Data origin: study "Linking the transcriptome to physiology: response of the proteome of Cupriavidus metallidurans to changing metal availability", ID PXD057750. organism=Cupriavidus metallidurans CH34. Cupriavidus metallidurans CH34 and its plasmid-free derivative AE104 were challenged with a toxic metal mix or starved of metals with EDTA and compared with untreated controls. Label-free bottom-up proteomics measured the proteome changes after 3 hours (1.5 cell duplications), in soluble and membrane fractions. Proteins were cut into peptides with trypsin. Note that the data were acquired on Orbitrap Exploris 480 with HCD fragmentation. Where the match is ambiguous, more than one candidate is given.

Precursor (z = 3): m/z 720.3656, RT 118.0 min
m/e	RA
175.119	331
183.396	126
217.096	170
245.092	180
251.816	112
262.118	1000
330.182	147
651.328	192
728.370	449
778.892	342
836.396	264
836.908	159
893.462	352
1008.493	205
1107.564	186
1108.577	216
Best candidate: FNIIDTPGH[Carbamidomethyl]VDFTIEVER
Conf.: leaning, 75%
Close rivals: another sequence or form (doubtful, 25%)
Precursor neutral mass: 2158.075 Da
Peak identities: 262.118 = b2; 728.370 = y12^2; 893.462 = y7; 778.892 = y13^2; 175.119 = y1; 836.396 = y14^2; 1008.493 = y8; 651.328 = y10^2; 1107.564 = y9; 245.092 = b2-17